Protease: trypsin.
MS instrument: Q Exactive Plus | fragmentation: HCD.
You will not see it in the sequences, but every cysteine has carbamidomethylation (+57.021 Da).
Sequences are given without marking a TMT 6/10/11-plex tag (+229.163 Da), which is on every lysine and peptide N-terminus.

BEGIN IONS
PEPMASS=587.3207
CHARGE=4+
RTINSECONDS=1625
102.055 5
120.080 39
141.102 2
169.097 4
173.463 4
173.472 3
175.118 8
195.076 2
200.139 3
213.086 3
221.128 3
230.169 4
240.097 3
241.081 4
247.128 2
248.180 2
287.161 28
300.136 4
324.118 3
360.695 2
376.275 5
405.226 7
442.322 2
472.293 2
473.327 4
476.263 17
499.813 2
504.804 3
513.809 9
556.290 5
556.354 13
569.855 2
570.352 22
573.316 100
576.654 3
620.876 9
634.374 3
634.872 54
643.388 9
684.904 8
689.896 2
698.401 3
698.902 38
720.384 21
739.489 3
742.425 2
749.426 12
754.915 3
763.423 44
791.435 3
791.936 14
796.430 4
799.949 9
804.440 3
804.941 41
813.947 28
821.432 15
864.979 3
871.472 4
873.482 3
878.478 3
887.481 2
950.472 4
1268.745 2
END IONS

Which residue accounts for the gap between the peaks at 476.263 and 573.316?
For a gap of 97.053, the match is proline (P), with residue mass 97.053.

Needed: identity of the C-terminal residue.
Arginine [R].

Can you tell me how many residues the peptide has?
Number of residues: 18.

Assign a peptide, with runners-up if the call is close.
IELRPTSIEQETFPAMVR (confident)

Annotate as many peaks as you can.
175.118 → y(1)
405.226 → y(3)
476.263 → y(4)
573.316 → y(5)
287.161 → y(5)^2
720.384 → y(6)
360.695 → y(6)^2
821.432 → y(7)
950.472 → y(8)
472.293 → b(2)
513.809 → b(7)^2
570.352 → b(8)^2
1268.745 → b(9)
634.872 → b(9)^2
698.902 → b(10)^2
763.423 → b(11)^2
813.947 → b(12)^2
887.481 → b(13)^2
556.290 → y(5)-NH3
504.804 → b(7)-H2O^2
689.896 → b(10)-H2O^2
754.915 → b(11)-NH3^2
804.941 → b(12)-H2O^2
878.478 → b(13)-H2O^2
141.102 → int PA-CO
169.097 → int PA
300.136 → int PAM
102.055 → E immonium
120.080 → F immonium
230.169 → intact tag